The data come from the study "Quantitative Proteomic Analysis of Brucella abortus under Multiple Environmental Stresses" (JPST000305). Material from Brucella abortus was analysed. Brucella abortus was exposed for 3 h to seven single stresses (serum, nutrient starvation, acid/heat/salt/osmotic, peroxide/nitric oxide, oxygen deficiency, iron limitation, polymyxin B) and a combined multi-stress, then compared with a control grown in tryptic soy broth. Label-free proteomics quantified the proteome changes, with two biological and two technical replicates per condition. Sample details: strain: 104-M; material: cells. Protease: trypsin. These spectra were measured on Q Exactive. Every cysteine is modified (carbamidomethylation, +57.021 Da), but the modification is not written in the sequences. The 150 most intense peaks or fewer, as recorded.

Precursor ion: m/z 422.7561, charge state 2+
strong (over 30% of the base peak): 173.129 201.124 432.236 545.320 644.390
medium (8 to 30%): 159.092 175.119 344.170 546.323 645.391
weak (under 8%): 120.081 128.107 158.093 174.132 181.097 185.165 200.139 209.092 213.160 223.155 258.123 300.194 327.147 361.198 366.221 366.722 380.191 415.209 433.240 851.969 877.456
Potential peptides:
* SLVLAWR | 0.99
Molecular formula: C40H65N11O9; Precursor error: +1.2 ppm; Explained intensity: 93%; Cleavages seen: 5 of 6; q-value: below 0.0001; Neutral mass: 843.498 Da; Order not fixed by the main ion series: S1-L2
Fragment ions:
158.093: y1-NH3
159.092: W immonium
173.129: a2
174.132: a2 M+1
175.119: y1
185.165: internal LV-CO
201.124: b2
213.160: internal LV
258.123: internal AW
300.194: b3
344.170: y2-NH3
361.198: y2
415.209: y3-NH3
432.236: y3
433.240: y3 M+1
545.320: y4
546.323: y4 M+1
644.390: y5
645.391: y5 M+1